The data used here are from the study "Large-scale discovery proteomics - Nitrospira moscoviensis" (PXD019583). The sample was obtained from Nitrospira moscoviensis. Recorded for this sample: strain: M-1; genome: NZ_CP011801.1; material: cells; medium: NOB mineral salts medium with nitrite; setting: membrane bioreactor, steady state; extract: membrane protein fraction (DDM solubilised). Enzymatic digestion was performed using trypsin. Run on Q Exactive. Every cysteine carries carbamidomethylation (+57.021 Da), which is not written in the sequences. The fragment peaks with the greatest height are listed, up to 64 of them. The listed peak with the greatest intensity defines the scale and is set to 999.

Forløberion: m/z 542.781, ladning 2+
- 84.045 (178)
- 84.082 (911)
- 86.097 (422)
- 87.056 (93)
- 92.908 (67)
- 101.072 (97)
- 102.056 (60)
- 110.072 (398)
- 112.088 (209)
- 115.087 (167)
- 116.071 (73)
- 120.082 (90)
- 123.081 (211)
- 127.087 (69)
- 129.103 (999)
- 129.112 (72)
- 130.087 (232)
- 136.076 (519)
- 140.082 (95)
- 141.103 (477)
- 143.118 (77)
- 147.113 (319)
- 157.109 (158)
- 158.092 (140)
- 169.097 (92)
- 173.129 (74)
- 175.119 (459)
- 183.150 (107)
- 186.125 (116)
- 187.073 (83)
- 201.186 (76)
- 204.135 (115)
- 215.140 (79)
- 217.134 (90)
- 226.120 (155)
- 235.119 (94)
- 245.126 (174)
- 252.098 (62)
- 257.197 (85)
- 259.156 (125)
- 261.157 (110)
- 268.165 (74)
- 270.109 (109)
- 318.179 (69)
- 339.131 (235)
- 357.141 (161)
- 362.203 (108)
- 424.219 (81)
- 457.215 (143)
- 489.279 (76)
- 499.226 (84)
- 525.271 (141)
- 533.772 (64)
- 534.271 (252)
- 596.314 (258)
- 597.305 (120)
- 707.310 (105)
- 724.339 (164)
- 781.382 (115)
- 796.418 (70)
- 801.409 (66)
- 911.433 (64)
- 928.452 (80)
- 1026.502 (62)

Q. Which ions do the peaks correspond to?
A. 84.045: imm(E-H2O) | 101.072: imm(Q) | 102.056: imm(E) | 112.088: imm(R-NH3) | 120.082: imm(F) | 129.112: a1 | 136.076: imm(Y) | 157.109: y1-H2O | 158.092: y1-NH3 | 175.119: y1 | 245.126: y2-NH3 | 489.279: y4 | 533.772: prec-H2O++ | 534.271: prec-NH3++ | 707.310: b5-NH3 | 724.339: b5 | 781.382: y6 | 911.433: y7-NH3 | 928.452: y7

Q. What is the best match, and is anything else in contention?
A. RFYEQVSR - very strong

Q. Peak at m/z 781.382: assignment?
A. The signal at m/z 781.382 corresponds to y6, namely the last 6 residues (YEQVSR), charge 1+.